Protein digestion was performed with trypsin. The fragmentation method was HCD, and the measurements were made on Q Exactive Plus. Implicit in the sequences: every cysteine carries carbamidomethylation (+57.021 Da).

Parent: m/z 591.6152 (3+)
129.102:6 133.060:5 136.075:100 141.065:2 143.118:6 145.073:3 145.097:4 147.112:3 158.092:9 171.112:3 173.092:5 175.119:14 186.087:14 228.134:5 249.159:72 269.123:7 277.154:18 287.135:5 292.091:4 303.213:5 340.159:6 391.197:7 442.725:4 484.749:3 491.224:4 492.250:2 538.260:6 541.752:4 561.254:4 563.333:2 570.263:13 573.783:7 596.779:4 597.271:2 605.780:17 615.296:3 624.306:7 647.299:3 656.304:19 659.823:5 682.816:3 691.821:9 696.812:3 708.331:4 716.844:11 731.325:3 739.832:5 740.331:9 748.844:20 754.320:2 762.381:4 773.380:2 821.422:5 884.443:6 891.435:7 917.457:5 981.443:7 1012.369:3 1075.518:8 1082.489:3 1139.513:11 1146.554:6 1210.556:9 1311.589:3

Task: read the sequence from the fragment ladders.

Precursor m/z = 591.6152, charge = 3+, neutral mass = 1771.824 Da.

y ions read from the C-terminal end; the starting point is water plus a proton (19.018):
y1 175.119: +156.101 = R
y2 303.213: +128.094 = K
y4 563.333: +260.120 = a gap that could be L/I + M(+15.99), or P + Y
y6 821.422: +258.089 = perhaps E + E
y7 981.443: +160.021 = C(+57.02)
y8 1082.489: +101.046 = T
y9 1139.513: +57.024 = G
y10 1210.556: +71.043 = A
y11 1311.589: +101.033 = T
Step from the last y ion to MH+: 461.24 = an unresolved gap

Take a proton (1.007) as the start and read the b series from the N-terminus:
b2 277.154: +276.147 = a gap that could be L/I + Y
b3 391.197: +114.043 = N

From b 391.197, y 1311.589 and the neutral mass: 71.05 = A

Putting the steps together: <276.147>NATAGTC<258.089><260.120>KR. This is not a full sequence.

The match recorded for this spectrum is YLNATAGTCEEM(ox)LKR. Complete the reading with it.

The gap of 276.147 is YL, calculated 276.147.
The gap of 258.089 is EE, calculated 258.085.
The gap of 260.120 is M(ox)L, calculated 260.119.
Calculated mass 1771.823 Da; observed 1771.824 Da.

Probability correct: 99%
Fragment assignments: 136.075 (imm Y), 145.097 (internal AT-CO), 158.092 (y1-NH3), 173.092 (internal AT), 175.119 (y1), 186.087 (internal NA), 228.134 (internal LN), 249.159 (a2), 269.123 (internal NAT-H2O), 277.154 (b2), 287.135 (internal NAT), 303.213 (y2), 391.197 (b3), 491.224 (y7(2+)), 538.260 (y9-CH4SO(2+)), 541.752 (y8(2+)), 561.254 (y9-H2O(2+)), 563.333 (y4), 570.263 (y9(2+)), 573.783 (y10-CH4SO(2+)), 596.779 (y10-H2O(2+)), 597.271 (y10-NH3(2+)), 605.780 (y10(2+)), 624.306 (y11-CH4SO(2+)), 647.299 (y11-H2O(2+)), 656.304 (y11(2+)), 659.823 (y12-CH4SO(2+)), 682.816 (y12-H2O(2+)), 691.821 (y12(2+)), 716.844 (y13-CH4SO(2+)), 739.832 (y13-H2O(2+)), 740.331 (y13-NH3(2+)), 748.844 (y13(2+)), 821.422 (y6), 981.443 (y7), 1075.518 (y9-CH4SO), 1082.489 (y8), 1139.513 (y9), 1146.554 (y10-CH4SO), 1210.556 (y10), 1311.589 (y11)